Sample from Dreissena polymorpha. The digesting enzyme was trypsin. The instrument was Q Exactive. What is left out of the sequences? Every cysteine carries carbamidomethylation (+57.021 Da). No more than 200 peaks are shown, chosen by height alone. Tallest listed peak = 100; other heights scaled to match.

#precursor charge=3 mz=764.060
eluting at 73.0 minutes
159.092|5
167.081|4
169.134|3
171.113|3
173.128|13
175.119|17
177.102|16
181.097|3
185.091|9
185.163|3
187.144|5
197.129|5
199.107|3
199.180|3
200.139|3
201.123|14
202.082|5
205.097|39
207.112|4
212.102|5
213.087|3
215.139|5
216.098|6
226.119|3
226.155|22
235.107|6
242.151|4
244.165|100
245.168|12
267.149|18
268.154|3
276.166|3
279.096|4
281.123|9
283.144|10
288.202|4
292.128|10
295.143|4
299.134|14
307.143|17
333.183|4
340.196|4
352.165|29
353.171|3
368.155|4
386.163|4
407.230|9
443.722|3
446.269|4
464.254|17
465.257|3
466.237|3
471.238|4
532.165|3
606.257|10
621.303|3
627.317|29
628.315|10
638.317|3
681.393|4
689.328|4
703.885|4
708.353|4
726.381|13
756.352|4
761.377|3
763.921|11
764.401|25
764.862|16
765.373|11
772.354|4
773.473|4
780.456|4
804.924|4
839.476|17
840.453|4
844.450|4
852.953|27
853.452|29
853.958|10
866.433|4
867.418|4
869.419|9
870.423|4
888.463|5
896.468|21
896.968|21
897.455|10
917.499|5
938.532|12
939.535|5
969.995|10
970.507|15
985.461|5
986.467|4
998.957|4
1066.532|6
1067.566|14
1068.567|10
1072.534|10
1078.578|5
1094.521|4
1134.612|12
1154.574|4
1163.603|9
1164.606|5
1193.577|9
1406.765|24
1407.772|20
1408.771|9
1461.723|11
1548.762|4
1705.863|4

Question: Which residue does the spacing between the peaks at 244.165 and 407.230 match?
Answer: Gap 163.065: tyrosine (Y), residue mass 163.063.

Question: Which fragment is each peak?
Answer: internal-SP-H2O (167.081) | a2 (177.102) | internal-SP (185.091) | internal-SN (202.082) | b2 (205.097) | internal-FS-CO (207.112) | internal-NP (212.102) | y2-H2O (226.155) | internal-FS (235.107) | y2 (244.165) | y2 iso1 (245.168) | internal-FF-CO (267.149) | internal-FF-CO iso1 (268.154) | internal-PSN-H2O (281.123) | internal-FF (295.143) | internal-PSN (299.134) | internal-PNK (340.196) | b3 (352.165) | b3 iso1 (353.171) | y3 (407.230) | y4 (464.254) | y4 iso1 (465.257) | y5 (627.317) | y5 iso1 (628.315) | internal-PNKEVL (681.393) | y12++ (703.885) | y6 (726.381) | y7 (839.476) | y15-NH3++ (844.450) | y15++ (852.953) | y15++ iso1 (853.452) | y15++ iso2 (853.958) | y16++ (896.468) | y16++ iso1 (896.968) | y8 (938.532) | y8 iso1 (939.535) | y17++ (969.995) | y9 (1067.566) | y9 iso1 (1068.567) | b19++ (1072.534) | y12 (1406.765) | y12 iso1 (1407.772) | y12 iso2 (1408.771)

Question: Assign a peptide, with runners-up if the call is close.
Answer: FGFFSPSNPNKEVLVYGYPK
Chance of being right: 99%